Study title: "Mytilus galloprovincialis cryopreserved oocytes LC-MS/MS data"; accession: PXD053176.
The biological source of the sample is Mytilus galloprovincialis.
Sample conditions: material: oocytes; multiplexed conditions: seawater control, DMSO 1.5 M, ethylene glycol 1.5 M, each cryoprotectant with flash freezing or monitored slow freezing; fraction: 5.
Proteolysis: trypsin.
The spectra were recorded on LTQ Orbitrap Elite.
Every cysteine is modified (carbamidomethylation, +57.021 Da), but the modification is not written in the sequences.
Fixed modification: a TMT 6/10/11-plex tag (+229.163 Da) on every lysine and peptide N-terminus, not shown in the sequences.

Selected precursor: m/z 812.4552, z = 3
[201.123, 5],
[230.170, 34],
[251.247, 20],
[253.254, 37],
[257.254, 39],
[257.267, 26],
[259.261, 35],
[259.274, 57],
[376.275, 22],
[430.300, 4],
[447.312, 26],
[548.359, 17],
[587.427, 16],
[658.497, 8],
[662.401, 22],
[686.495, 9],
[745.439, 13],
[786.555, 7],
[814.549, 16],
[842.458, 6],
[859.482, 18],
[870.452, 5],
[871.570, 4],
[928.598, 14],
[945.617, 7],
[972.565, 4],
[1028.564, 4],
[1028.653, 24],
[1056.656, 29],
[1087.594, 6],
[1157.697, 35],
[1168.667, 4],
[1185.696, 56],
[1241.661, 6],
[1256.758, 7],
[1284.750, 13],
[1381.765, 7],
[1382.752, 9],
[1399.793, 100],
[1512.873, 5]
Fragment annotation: y1 = 376.275 | y2 = 447.312 | y3 = 548.359 | y4 = 662.401 | b1 = 587.427 | b2 = 686.495 | b3 = 814.549 | b4 = 871.570 | b5 = 928.598 | b6 = 1056.656 | b7 = 1185.696 | b9 = 1399.793 | b10 = 1512.873 | y5-CH4SO = 745.439 | y6-CH4SO = 859.482 | y7-CH4SO = 972.565 | y8-CH4SO = 1087.594 | b7-NH3 = 1168.667 | b9-NH3 = 1382.752 | a2 = 658.497 | a3 = 786.555 | a6 = 1028.653 | a7 = 1157.697 | cleaved tag = 230.170
Candidates:
#1 KVQGGQEVDINM(+15.99)NTAK | near certain, 99%
Elemental formula: C95[13C]12H182N25[15N]3O33S
Matched intensity: 64%
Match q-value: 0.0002
Source protein: Hemicentin (MGAL_10B047027, A0A8B6FU41)
Location: 776-791
Taxon: Mytilus galloprovincialis
Measured neutral mass: 2434.344 Da
Order not shown by the fragments: V8-D9, N11-M12